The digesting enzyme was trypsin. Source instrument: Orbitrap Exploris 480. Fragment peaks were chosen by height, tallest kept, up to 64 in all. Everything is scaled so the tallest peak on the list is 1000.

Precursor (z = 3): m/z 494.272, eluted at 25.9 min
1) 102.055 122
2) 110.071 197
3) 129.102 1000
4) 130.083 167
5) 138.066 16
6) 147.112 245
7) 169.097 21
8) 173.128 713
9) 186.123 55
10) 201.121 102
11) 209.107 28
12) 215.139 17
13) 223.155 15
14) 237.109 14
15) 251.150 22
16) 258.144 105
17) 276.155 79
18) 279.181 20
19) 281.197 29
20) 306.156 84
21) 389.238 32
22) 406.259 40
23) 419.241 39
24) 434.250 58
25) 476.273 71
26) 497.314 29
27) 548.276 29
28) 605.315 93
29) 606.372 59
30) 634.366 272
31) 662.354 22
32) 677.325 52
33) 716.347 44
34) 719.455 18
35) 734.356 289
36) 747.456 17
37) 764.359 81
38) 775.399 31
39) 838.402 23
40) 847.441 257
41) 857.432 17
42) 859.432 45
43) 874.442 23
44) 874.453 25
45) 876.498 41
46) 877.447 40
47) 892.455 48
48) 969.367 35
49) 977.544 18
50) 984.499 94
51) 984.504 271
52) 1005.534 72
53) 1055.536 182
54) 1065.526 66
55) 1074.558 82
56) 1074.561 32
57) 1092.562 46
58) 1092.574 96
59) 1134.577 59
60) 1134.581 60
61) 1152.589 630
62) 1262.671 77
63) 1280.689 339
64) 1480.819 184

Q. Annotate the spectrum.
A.
| m/z | ion |
|---|---|
| 102.055 | immonium E |
| 110.071 | immonium H |
| 129.102 | y1-H2O |
| 147.112 | y1 |
| 169.097 | internal PA |
| 173.128 | a2 |
| 201.121 | b2 |
| 223.155 | internal HI-CO |
| 251.150 | internal HI |
| 258.144 | y2-H2O |
| 276.155 | y2 |
| 306.156 | internal PAH |
| 389.238 | y3 |
| 419.241 | internal PAHI |
| 434.250 | internal KPAH |
| 476.273 | y4 |
| 497.314 | b5 |
| 605.315 | y5 |
| 606.372 | a6 |
| 634.366 | b6 |
| 677.325 | internal PAHIEE |
| 716.347 | y6-H2O |
| 719.455 | a7 |
| 734.356 | y6 |
| 747.456 | b7 |
| 847.441 | y7 |
| 876.498 | b8 |
| 977.544 | a9 |
| 984.499 | y8 |
| 1005.534 | b9 |
| 1055.536 | y9 |
| 1074.558 | b10-H2O |
| 1092.574 | b10 |
| 1134.577 | y10-H2O |
| 1152.589 | y10 |
| 1262.671 | y11-H2O |
| 1280.689 | y11 |

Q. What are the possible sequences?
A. SLKPAHIEESLEK
How sure: 99%
Not ruled out: none

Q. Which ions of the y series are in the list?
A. y1, y2, y3, y4, y5, y6, y7, y8, y9, y10 and y11.